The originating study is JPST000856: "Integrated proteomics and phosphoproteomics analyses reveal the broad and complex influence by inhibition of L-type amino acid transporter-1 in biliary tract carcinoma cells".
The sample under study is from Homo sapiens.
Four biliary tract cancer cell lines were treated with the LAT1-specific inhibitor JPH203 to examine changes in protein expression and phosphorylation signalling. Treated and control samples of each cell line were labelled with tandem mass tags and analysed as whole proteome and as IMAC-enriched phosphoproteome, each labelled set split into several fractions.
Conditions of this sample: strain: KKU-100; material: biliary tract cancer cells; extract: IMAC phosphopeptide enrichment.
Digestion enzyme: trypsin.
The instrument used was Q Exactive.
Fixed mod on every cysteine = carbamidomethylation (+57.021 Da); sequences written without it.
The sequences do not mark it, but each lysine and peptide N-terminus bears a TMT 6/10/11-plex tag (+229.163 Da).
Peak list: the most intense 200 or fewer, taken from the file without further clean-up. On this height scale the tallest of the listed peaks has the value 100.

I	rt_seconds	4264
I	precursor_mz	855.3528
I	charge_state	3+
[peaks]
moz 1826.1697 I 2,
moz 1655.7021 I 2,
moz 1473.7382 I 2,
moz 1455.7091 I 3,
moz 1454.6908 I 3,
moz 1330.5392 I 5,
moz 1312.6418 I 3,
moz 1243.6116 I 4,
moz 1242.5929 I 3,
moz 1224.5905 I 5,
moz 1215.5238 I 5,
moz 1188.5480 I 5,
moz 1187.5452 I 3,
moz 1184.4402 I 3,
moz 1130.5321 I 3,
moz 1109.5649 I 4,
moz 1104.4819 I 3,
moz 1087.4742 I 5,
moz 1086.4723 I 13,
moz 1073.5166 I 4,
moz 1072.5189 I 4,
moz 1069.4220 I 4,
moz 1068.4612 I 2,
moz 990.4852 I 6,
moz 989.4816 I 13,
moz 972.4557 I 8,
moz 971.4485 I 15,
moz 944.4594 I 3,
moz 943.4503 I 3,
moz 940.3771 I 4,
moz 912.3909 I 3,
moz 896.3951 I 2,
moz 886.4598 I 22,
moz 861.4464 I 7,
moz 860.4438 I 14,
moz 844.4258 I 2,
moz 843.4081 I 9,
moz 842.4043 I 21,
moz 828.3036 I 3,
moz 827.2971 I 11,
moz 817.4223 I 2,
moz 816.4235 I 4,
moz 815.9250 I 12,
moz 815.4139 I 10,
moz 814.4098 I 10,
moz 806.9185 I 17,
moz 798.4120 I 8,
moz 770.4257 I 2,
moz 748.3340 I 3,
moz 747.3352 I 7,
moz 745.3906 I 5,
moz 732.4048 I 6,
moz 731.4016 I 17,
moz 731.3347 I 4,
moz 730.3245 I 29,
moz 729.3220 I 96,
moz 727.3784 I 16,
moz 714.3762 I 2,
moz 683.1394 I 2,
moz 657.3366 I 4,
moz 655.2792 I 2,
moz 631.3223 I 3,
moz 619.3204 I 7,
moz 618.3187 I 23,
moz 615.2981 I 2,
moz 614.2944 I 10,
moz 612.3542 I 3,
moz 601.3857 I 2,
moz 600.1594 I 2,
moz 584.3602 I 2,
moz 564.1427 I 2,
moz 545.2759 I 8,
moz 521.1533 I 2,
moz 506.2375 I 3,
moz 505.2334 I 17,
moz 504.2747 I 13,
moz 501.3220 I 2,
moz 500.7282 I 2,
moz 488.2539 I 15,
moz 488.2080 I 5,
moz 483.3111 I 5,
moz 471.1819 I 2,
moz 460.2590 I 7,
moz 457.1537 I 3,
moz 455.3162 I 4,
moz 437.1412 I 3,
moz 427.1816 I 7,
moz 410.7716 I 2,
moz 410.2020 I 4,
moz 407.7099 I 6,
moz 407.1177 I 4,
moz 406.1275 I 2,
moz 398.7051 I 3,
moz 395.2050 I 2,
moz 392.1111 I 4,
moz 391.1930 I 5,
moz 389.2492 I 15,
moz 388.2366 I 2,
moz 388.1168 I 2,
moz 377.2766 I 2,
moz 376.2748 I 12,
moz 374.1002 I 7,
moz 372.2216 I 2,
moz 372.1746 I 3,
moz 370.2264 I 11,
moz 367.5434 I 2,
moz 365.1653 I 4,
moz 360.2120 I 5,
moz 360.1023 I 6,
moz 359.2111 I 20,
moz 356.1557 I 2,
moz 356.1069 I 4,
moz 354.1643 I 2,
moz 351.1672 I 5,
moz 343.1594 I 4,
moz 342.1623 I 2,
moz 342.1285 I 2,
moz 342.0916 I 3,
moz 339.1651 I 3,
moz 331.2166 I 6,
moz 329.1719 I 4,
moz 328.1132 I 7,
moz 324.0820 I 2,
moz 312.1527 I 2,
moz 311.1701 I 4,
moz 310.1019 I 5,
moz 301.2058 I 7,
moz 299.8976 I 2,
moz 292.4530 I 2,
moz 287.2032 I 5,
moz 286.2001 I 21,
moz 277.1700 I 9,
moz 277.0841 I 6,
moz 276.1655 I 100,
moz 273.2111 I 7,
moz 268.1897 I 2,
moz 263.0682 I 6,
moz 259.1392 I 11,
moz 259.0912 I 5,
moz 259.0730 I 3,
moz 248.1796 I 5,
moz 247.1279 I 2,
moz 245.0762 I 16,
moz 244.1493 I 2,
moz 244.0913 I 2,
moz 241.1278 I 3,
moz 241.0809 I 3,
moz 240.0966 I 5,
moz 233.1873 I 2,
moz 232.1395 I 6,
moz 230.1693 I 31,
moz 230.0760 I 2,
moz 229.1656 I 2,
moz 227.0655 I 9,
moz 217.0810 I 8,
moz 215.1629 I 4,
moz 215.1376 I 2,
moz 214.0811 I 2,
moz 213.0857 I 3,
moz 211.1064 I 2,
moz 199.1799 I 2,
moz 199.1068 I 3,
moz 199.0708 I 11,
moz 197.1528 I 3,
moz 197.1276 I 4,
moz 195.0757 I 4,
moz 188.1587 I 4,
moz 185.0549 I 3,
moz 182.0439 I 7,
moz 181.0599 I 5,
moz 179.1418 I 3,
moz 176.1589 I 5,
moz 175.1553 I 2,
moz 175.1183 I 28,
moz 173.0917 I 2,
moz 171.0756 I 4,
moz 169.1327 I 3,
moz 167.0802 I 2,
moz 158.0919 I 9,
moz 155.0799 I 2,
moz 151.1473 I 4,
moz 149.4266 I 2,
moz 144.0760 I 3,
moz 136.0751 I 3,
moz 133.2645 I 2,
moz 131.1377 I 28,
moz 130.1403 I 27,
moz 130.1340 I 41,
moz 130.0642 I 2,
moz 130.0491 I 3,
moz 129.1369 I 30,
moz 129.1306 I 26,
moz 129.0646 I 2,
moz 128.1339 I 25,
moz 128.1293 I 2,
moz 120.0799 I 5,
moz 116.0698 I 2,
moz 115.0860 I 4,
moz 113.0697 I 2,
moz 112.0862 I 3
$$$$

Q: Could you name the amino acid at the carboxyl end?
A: R, arginine.

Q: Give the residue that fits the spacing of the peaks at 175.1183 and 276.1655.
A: Gap: 101.0472 | Match: threonine (T) | Residue mass: 101.0477

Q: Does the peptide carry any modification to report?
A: The answer is yes: phosphorylation on S4 and oxidation on M11.

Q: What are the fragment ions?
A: y1 +R (175.1183) | y2 +T (276.1655) | y3 +D (391.1930) | y4 +N (505.2334) | y5 +L (618.3187) | y6 +L (731.4016) | y7 +E (860.4438) | y8 +E (989.4816) | b1 +E (359.2111) | b2 +E (488.2539) | b3 +G (545.2759) | b5 +S[+79.9663]D (827.2971) | b6 +I (940.3771) | b7 +E (1069.4220) | b8 +D (1184.4402) | y1-NH3 (158.0919) | y2-NH3 (259.1392) | y4-NH3 (488.2080) | y6-NH3 (714.3762) | y9-CH4SO (1072.5189) | y10-CH4SO (1187.5452) | b4-H3PO4 (614.2944) | b5-H3PO4 (729.3220) | b6-H3PO4 (842.4043) | b7-H3PO4 (971.4485) | b8-H3PO4 (1086.4723) | b9-H3PO4 (1215.5238) | b10-H3PO4 (1330.5392) | a1 (331.2166) | a2 (460.2590) | a6 (912.3909) | internal-DT-H2O (199.0708) | internal-DT (217.0810) | internal-ED-H2O (227.0655) | internal-ND (230.0760) | internal-EE-H2O (241.0809) | internal-ED (245.0762) | internal-M[+15.9949]E-H2O (259.0730) | internal-EE (259.0912) | internal-DM[+15.9949] (263.0682) | internal-M[+15.9949]E (277.0841) | internal-DED-H2O (342.0916) | internal-LND (343.1594) | internal-EEL-H2O (354.1643) | internal-DED (360.1023) | internal-EEL (372.1746) | internal-EDM[+15.9949]-H2O (374.1002) | internal-M[+15.9949]EE-H2O (388.1168) | internal-EDM[+15.9949] (392.1111) | internal-M[+15.9949]EE (406.1275) | internal-EDM[+15.9949]E (521.1533) | Imm-R-NH3 (112.0862) | tag ion (230.1693) | reporter ion (128.1293) | reporter ion (128.1339) | reporter ion (129.1306) | reporter ion (129.1369) | reporter ion (130.1340) | reporter ion (130.1403) | reporter ion (131.1377) | y2 M+1 (277.1700) | b1 M+1 (360.2120) | y4 M+1 (506.2375) | b4-H3PO4 M+1 (615.2981) | y5 M+1 (619.3204) | b5-H3PO4 M+1 (730.3245) | b5-H3PO4 M+2 (731.3347) | y6 M+1 (732.4048) | b5 M+1 (828.3036) | b6-H3PO4 M+1 (843.4081) | y7 M+1 (861.4464) | b7-H3PO4 M+1 (972.4557) | y8 M+1 (990.4852) | y9-CH4SO M+1 (1073.5166) | b8-H3PO4 M+1 (1087.4742)

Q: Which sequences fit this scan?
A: {"EEGS[+79.9663]DIEDEDM[+15.9949]EELLNDTR": "99%"}

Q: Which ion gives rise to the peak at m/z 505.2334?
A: Ion: y4. m/z: 505.2334. Corresponds to the last 4 residues (NDTR), charge 1+.